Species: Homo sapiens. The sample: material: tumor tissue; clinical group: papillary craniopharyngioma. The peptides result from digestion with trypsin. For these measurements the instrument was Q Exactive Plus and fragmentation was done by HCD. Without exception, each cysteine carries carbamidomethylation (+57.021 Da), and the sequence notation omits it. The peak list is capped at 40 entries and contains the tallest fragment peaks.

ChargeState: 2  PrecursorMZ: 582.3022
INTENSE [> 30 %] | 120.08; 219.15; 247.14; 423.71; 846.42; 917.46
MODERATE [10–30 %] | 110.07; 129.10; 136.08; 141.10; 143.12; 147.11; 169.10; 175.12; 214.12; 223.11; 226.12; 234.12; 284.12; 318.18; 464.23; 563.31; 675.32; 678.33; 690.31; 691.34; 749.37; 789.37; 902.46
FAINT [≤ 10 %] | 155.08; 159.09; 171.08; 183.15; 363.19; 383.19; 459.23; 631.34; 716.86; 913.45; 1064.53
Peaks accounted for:
- imm(F), 120.08
- y_1-H2O, 129.10
- int(AP-CO), 141.10
- y_1, 147.11
- int(AP), 169.10
- a_2, 219.15
- b_2, 247.14
- int(PAD), 284.12
- b_3, 318.18
- y_3, 363.19
- int(PADV), 383.19
- y_8 2+, 423.71
- y_9 2+, 459.23
- y_4, 464.23
- y_5, 563.31
- y_6, 678.33
- y_7, 749.37
- y_8, 846.42
- y_9, 917.46
- y_10, 1064.53
Best match: VFAPADVTSEK 0.99
PTMs: none; Bond coverage: 9 of 10; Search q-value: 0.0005; Protein match: 3-hydroxyacyl-CoA dehydrogenase type-2 (HSD17B10, Q99714); Position in protein: 59-69; Protein's organism: Homo sapiens; Neutral mass: 1162.590 Da; Peptide ends: one end was not made by the enzyme; Order not shown by the fragments: S9-E10